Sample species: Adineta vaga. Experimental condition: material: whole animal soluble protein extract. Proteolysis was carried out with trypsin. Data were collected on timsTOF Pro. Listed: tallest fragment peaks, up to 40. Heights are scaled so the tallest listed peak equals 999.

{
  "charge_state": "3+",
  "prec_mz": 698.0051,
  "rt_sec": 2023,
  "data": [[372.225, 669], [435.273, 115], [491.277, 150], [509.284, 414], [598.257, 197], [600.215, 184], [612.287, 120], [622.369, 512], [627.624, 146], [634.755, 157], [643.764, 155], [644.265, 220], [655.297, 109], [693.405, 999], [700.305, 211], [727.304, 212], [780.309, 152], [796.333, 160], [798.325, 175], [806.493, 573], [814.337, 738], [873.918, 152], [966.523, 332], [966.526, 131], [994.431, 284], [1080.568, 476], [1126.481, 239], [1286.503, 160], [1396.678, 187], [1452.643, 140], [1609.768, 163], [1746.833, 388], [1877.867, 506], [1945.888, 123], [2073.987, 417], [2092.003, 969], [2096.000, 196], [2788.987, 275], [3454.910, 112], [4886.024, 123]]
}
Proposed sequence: TIMHEDSPTNC[Carbamidomethyl]LAIHPQK [99%]
PTMs: carbamidomethylation on C11
Precursor error: +2.7 ppm
Intensity explained: 80%
Ions assigned:
* 693.405 = y6
* 2092.003 = parent
* 814.337 = b7
* 372.225 = y3
* 806.493 = y7
* 622.369 = y5
* 1877.867 = y16
* 1080.568 = y9
* 509.284 = y4
* 1746.833 = y15
* 966.523 = y8
* 994.431 = b9-H2O
* 1126.481 = b10
* 644.265 = b11++ 13C
* 727.304 = b6
* 700.305 = b12++
* 1609.768 = y14
* 796.333 = b7-H2O
* 1286.503 = b11
* 634.755 = b11-H2O++
* 643.764 = b11++
* 873.918 = y15++
* 491.277 = y4-H2O
* 1452.643 = b13-H2O
* 1945.888 = b17
* 612.287 = b5
* 435.273 = internal-LAIH